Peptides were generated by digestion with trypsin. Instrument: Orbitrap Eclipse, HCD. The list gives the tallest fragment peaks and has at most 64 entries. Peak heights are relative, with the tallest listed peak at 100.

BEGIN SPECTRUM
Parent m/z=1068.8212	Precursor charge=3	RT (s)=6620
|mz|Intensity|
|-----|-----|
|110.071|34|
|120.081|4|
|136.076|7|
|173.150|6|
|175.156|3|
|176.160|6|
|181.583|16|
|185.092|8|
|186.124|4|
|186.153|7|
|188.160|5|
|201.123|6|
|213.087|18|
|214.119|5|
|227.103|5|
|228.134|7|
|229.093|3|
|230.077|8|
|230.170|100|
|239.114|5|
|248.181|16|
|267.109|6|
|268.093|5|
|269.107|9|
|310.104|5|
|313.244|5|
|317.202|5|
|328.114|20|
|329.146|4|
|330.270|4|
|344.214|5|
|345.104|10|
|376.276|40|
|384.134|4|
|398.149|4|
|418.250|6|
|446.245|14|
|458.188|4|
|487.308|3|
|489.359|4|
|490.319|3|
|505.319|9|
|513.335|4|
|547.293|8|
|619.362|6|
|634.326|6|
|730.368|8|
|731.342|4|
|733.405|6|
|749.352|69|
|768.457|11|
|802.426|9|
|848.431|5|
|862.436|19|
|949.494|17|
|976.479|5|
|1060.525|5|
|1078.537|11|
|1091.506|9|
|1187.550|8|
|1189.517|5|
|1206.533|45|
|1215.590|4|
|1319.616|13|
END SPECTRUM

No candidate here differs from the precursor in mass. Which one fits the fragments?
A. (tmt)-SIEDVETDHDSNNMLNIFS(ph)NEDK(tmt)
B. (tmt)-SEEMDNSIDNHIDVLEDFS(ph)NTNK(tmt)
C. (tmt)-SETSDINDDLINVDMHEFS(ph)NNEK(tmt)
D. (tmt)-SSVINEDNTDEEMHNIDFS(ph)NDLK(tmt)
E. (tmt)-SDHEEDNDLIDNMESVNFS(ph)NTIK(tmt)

(C)

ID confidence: 99%
Fragment matches:
imm(H): 110.071
imm(F): 120.081
NV-CO internal: 186.124
NV internal: 214.119
IN internal: 228.134
NN internal: 229.093
ND internal: 230.077
whole tag: 230.170
HE-CO internal: 239.114
HE internal: 267.109
MH internal: 269.107
b1: 317.202
NVD internal: 329.146
NDD internal: 345.104
y1: 376.276
DMH internal: 384.134
MHE internal: 398.149
a2: 418.250
b2: 446.245
DIND internal: 458.188
y2-H2O: 487.308
y2: 505.319
b3: 547.293
y3: 619.362
b4: 634.326
b5-H2O: 731.342
y4: 733.405
b5: 749.352
y5-H3PO4: 802.426
b6: 862.436
y6-H3PO4: 949.494
b7: 976.479
y7-H3PO4: 1078.537
b8: 1091.506
b19-H3PO4²⁺: 1187.550
b9-NH3: 1189.517
b9: 1206.533
y8-H3PO4: 1215.590
b10: 1319.616